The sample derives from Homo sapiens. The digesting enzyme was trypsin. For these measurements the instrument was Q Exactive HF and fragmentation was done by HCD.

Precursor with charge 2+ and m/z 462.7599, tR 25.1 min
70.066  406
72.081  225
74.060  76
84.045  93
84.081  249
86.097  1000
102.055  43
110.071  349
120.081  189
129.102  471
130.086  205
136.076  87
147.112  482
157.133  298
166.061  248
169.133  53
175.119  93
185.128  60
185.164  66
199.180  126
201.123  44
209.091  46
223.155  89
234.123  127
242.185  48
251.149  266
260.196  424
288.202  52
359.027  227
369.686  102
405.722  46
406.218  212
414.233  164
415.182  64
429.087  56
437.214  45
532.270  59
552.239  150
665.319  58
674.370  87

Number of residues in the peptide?
Residues: 8.

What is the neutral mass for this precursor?
Using (m/z − 1.00728) × 2, the mass is 923.505 Da.

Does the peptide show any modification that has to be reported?
No modification to report.

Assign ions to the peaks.
y1	147.11
y2	260.20
y6	674.37
y7 2+	406.22
b2	251.15
b4	437.21
b6	665.32
y1-H2O	129.10
y1-NH3	130.09
y2-H2O	242.19
a2	223.16
int. GEID	415.18
E-H2O immonium	84.05
K-NH3 immonium	84.08
L/I immonium	86.10
E immonium	102.06
H immonium	110.07

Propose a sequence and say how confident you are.
IHGEIDIK
Certainty: secure
Alternatives: none close

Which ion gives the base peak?
The signal at m/z 86.097 is annotated L/I immonium: the immonium ion of leucine or isoleucine.

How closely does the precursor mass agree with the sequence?
The theoretical value, m/z 462.7611, yields a relative error of -2.6 ppm.